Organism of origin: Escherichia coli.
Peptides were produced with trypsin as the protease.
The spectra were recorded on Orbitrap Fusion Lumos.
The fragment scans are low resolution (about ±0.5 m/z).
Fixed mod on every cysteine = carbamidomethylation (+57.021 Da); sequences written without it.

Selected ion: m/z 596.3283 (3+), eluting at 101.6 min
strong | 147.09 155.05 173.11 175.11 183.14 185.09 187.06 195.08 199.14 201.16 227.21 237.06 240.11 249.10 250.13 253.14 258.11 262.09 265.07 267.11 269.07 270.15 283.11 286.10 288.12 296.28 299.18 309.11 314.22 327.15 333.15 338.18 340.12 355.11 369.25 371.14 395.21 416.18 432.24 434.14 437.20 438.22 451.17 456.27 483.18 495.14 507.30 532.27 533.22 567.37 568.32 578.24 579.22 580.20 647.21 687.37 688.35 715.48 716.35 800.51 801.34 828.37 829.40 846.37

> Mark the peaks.
y1+ +R 175.11
y3+ +GH 369.25
y4+ +Y 532.27
y5+ +D 647.21
y7+ +AQ 846.37
b2+ +IR 270.15
b6+ 715.48

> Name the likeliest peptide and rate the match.
IRLQGFIIAQDYGHR
Chance of being right: 99%

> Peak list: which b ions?
b2 and b6.

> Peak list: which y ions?
y1, y3, y4, y5 and y7.